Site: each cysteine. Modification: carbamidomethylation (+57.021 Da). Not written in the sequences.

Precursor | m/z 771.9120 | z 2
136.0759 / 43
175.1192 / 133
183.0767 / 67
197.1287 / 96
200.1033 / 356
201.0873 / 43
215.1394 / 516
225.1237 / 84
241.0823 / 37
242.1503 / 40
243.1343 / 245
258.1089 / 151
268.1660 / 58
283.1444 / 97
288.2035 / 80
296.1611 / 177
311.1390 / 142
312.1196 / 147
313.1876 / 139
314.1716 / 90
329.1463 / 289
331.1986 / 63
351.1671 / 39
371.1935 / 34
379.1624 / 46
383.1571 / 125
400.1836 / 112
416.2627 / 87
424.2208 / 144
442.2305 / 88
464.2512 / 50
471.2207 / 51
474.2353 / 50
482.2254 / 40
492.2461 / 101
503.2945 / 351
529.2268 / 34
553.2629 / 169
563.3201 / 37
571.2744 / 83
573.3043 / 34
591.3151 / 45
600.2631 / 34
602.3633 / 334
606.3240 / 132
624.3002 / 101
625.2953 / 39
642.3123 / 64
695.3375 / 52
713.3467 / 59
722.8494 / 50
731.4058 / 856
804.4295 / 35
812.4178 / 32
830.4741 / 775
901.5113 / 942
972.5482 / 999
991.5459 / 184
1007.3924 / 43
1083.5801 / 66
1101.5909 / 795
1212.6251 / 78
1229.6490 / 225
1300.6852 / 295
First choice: EIAQEAAVEVSQLR
P(correct): 99%
PTMs: none
Elemental formula: C65H111N19O24
Calculated mass: 1541.8049 Da
Observed mass: 1541.809 Da
Order not shown by the fragments: E1-I2
Labelled peaks:
y1 175.1192
internal EA-H2O 183.0767
internal AQ 200.1033
internal EA 201.0873
a2 215.1394
b2-H2O 225.1237
internal QL 242.1503
b2 243.1343
internal QE 258.1089
y2 288.2035
b3-H2O 296.1611
internal IAQ 313.1876
b3 314.1716
internal AQE 329.1463
internal EAAV 371.1935
internal AQEA 400.1836
y3 416.2627
b4-H2O 424.2208
b4 442.2305
y4 503.2945
b5-H2O 553.2629
b5 571.2744
y5 602.3633
y11-H2O^2 606.3240
b6-H2O 624.3002
b6 642.3123
b7-H2O 695.3375
b7 713.3467
y6 731.4058
b8 812.4178
y7 830.4741
y8 901.5113
y9 972.5482
y10-H2O 1083.5801
y10 1101.5909
y11-NH3 1212.6251
y11 1229.6490
y12 1300.6852

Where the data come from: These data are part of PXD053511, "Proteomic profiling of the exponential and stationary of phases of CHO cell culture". Organism of origin: Cricetulus griseus. Sample details: strain: CHO-K1GS (non-antibody producing); material: cell pellet; medium: CD FortiCHO with 4 mM L-glutamine; treatment: cycloheximide before harvest; dose: 100 µg/ml for 5 min; time: 96 h (exponential phase). enzyme=trypsin. Data were collected with HCD fragmentation on Orbitrap Eclipse.